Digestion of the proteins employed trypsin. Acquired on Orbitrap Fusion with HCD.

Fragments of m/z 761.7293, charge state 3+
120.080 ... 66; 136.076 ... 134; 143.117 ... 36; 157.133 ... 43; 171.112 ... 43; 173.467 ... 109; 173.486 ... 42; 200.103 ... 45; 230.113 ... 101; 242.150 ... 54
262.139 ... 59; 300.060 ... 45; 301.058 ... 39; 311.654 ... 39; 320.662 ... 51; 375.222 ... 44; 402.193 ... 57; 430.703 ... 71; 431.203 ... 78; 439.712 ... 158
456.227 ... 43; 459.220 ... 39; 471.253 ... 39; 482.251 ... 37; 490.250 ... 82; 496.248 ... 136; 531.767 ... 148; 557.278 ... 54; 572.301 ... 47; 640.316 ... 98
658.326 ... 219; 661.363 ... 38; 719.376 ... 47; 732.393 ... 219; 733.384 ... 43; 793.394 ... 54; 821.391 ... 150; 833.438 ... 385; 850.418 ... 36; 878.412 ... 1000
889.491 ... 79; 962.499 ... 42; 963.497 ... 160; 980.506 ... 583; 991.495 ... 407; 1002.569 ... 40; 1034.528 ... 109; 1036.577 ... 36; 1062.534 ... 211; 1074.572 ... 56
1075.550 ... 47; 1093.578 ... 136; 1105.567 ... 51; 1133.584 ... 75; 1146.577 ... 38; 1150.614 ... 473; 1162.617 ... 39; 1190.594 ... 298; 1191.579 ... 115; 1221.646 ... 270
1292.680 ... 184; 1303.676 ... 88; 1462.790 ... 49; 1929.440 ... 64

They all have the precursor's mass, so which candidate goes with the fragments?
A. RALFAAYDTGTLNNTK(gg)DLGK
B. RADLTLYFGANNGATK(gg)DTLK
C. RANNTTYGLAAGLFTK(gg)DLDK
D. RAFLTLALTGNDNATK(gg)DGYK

C = RANNTTYGLAAGLFTK(gg)DLDK. Matched b and y ions per candidate: 1 for A, 3 for B, 24 for C and 0 for D.

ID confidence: firm
Ion assignments:
* 262.139 = y(2) +DK
* 375.222 = y(3) +L
* 490.250 = y(4) +D
* 732.393 = y(5) +K(gg)
* 833.438 = y(6) +T
* 980.506 = y(7) +F
* 1093.578 = y(8) +L
* 1150.614 = y(9) +G
* 1221.646 = y(10) +A
* 1292.680 = y(11) +A
* 1462.790 = y(13) +GL
* 456.227 = b(4)
* 557.278 = b(5) +T
* 658.326 = b(6) +T
* 821.391 = b(7) +Y
* 878.412 = b(8) +G
* 439.712 = b(8)^2
* 991.495 = b(9) +L
* 496.248 = b(9)^2
* 1062.534 = b(10) +A
* 531.767 = b(10)^2
* 1133.584 = b(11) +A
* 1190.594 = b(12) +G
* 1303.676 = b(13) +L
* 962.499 = y(7)-H2O
* 482.251 = y(7)-NH3^2
* 640.316 = b(6)-H2O
* 320.662 = b(6)-H2O^2
* 402.193 = b(7)-H2O^2
* 430.703 = b(8)-H2O^2
* 431.203 = b(8)-NH3^2
* 793.394 = a(7)
* 850.418 = a(8)
* 963.497 = a(9)
* 143.117 = int GL-CO
* 171.112 = int GL
* 200.103 = int AAG
* 242.150 = int GLA
* 459.220 = int TK(gg)D
* 471.253 = int K(gg)DL
* 572.301 = int TK(gg)DL
* 120.080 = imm(F)
* 136.076 = imm(Y)